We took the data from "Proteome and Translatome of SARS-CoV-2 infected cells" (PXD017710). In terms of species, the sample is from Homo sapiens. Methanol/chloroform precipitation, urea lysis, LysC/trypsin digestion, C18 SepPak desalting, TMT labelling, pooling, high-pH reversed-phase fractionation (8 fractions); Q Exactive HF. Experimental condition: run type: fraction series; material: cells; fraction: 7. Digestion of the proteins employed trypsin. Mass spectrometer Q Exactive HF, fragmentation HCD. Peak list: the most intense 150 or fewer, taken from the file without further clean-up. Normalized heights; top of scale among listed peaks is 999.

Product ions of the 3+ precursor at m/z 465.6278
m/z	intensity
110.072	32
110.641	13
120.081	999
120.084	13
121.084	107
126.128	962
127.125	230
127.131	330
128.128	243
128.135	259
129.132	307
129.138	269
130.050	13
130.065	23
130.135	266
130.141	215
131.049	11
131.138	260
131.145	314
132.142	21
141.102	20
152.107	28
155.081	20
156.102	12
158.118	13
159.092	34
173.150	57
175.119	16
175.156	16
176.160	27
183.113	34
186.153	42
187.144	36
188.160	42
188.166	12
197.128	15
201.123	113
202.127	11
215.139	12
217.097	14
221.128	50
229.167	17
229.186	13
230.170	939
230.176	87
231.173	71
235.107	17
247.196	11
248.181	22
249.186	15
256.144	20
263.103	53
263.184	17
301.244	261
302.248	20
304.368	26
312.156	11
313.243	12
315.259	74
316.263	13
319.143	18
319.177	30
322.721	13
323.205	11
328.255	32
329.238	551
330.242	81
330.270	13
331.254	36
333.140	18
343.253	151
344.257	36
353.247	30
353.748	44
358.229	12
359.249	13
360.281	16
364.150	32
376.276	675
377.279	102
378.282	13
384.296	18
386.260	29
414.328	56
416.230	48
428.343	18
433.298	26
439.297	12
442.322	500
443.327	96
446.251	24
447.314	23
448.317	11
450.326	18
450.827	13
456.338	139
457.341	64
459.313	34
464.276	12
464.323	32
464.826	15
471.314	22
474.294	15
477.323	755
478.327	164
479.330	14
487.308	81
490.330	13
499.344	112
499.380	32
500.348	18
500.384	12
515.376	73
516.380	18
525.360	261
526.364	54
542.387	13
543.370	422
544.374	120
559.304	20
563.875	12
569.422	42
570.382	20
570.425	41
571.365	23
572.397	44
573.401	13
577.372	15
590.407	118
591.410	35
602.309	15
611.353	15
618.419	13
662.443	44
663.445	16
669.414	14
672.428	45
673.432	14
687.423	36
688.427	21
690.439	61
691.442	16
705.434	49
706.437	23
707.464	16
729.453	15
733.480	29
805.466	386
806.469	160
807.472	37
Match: (+229.16)-VLTFDLTK(+229.16) - confident
Modifications: a TMT 6/10/11-plex tag on the N-terminus and a TMT 6/10/11-plex tag on K8
Precursor error: +2.1 ppm
Bonds covered: 7 of 7
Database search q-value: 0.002
Source protein: Structural maintenance of chromosomes protein 1A (SMC1A, Q14683)
Location: 1215-1222
Species: Homo sapiens
Precursor neutral mass: 1393.862 Da
Order taken from the database: none
Peak labels: 120.081 -> immonium F, 121.084 -> immonium F isotope, 126.128 -> tag reporter, 127.125 -> tag reporter, 127.131 -> tag reporter, 128.128 -> tag reporter, 128.135 -> tag reporter, 129.132 -> tag reporter, 129.138 -> tag reporter, 130.135 -> tag reporter, 130.141 -> tag reporter, 131.138 -> tag reporter, 131.145 -> tag reporter, 132.142 -> tag reporter isotope, 187.144 -> internal LT-CO, 197.128 -> internal LT-H2O, 215.139 -> internal LT, 230.170 -> intact tag, 231.173 -> intact tag isotope, 235.107 -> internal FD-CO, 263.103 -> internal FD, 301.244 -> a1+, 302.248 -> a1+ isotope, 329.238 -> b1+, 330.242 -> b1+ isotope, 359.249 -> y1-NH3+, 364.150 -> internal TFD, 376.276 -> y1+, 377.279 -> y1+ isotope, 378.282 -> y1+ 2nd isotope, 414.328 -> a2+, 442.322 -> b2+, 443.327 -> b2+ isotope, 459.313 -> y2-H2O+, 477.323 -> y2+, 478.327 -> y2+ isotope, 479.330 -> y2+ 2nd isotope, 515.376 -> a3+, 516.380 -> a3+ isotope, 525.360 -> b3-H2O+, 526.364 -> b3-H2O+ isotope, 543.370 -> b3+, 544.374 -> b3+ isotope, 572.397 -> y3-H2O+, 573.401 -> y3-H2O+ isotope, 590.407 -> y3+, 591.410 -> y3+ isotope, 662.443 -> a4+, 663.445 -> a4+ isotope, 672.428 -> b4-H2O+, 673.432 -> b4-H2O+ isotope, 687.423 -> y4-H2O+, 688.427 -> y4-H2O+ isotope, 690.439 -> b4+, 691.442 -> b4+ isotope, 705.434 -> y4+, 706.437 -> y4+ isotope, 805.466 -> b5+, 806.469 -> b5+ isotope, 807.472 -> b5+ 2nd isotope